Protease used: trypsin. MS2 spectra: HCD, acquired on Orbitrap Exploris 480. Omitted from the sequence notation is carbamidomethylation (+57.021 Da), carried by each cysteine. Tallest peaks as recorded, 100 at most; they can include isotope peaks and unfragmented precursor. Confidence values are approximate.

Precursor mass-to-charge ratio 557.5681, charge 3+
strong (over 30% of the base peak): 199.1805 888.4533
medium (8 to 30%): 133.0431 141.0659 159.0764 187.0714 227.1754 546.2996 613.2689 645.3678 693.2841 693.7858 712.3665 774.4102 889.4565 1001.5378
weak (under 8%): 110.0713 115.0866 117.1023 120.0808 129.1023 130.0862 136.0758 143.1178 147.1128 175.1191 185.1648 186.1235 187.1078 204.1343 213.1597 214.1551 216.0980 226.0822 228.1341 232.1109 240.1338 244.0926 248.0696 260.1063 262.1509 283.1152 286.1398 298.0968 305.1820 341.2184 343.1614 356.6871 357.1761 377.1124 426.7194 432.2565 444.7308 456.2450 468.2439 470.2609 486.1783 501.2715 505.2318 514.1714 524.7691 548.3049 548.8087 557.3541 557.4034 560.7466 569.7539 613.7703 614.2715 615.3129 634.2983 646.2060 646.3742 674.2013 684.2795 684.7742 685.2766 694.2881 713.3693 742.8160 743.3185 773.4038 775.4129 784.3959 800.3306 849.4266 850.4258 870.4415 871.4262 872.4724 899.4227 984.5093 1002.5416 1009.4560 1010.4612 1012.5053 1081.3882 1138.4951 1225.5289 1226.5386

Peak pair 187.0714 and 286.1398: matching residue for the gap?
The match is valine (V): gap 99.0684, residue mass 99.0684.

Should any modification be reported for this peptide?
No, none to report.

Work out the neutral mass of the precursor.
1669.682 Da, where the mass equals 3 times (m/z − 1.00728).

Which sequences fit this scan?
ADVCSECHPFYTGK
Assignment confidence: 0.99

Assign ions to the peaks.
y_1 147.11
y_2 204.13
y_3 305.18
y_4 468.24
y_5 615.31
y_6 712.37
y_6^2 356.69
y_7 849.43
y_8 1009.46
y_8^2 505.23
y_9 1138.50
y_9^2 569.75
y_10 1225.53
y_10^2 613.27
y_11^2 693.28
y_12^2 742.82
y_13^2 800.33
b_2 187.07
b_3 286.14
y_1-H2O 129.10
y_1-NH3 130.09
y_2-H2O 186.12
y_2-NH3 187.11
y_9-H2O^2 560.75
y_11-H2O^2 684.28
y_11-NH3^2 684.77
a_2 159.08
internal CSE 377.11
internal SECH 514.17
imm H 110.07
imm F 120.08
imm C(cam) 133.04
imm Y 136.08
y_10^2 M+1 613.77
y_10^2 M+2 614.27
y_11-NH3^2 M+1 685.28
y_11^2 M+1 693.79
y_11^2 M+2 694.29
y_6 M+1 713.37
y_12^2 M+1 743.32
y_7 M+1 850.43
y_8 M+1 1010.46
y_10 M+1 1226.54
Probably co-isolated: IINEVNGISR [z=2] - y_1 175.12, b_2 227.18, y_2 262.15, b_3 341.22, y_4 432.26, b_4 470.26, y_5 546.30, y_6 645.37, y_7 774.41, y_8 888.45, y_9 1001.54